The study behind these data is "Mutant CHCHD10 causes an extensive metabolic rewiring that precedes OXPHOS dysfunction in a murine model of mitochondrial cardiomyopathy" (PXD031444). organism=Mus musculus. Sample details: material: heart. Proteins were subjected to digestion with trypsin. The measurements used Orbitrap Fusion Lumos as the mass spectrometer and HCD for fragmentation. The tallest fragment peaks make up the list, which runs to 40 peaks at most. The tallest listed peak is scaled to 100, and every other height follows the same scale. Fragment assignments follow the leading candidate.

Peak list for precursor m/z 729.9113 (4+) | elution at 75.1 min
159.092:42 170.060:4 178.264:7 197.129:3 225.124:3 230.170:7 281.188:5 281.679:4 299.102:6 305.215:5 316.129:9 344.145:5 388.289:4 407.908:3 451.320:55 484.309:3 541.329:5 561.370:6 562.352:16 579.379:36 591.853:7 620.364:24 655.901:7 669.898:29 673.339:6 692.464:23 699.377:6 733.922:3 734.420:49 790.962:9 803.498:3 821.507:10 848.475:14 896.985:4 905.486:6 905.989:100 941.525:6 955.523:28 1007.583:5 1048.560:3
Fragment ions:
m/z 451.32: y1
m/z 579.38: y2
m/z 692.46: y3
m/z 821.51: y4
m/z 1007.58: y5
m/z 484.31: b3++
m/z 541.33: b4++
m/z 591.85: b5++
m/z 620.36: b6++
m/z 669.90: b7++
m/z 734.42: b8++
m/z 790.96: b9++
m/z 848.48: b10++
m/z 905.99: b11++
m/z 955.52: b12++
m/z 1048.56: b13++
m/z 561.37: y2-H2O
m/z 562.35: y2-NH3
m/z 281.68: y2-NH3++
m/z 803.50: y4-H2O
m/z 896.99: b11-H2O++
m/z 316.13: int WE
m/z 344.15: int LDD
m/z 159.09: Imm-W
m/z 305.22: whole tag
Likeliest peptide: (tmtpro)-K(tmtpro)TENTGVELDDVWELQK(tmtpro)
Conf.: near certain, 99%
Could also be: n/a
PTMs: a TMTpro tag on the N-terminus, a TMTpro tag on K1 and a TMTpro tag on K17
Molecular formula: C111[13C]21H213N25[15N]6O41
Theoretical neutral mass: 2915.6062 Da
Mass error: +3.4 ppm
Intensity explained: 87%
Bond coverage: 14 of 16
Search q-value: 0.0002
Protein: Spectrin alpha chain, erythrocytic 1 (Spta1, P08032)
Taxon: Mus musculus
Observed mass: 2915.616 Da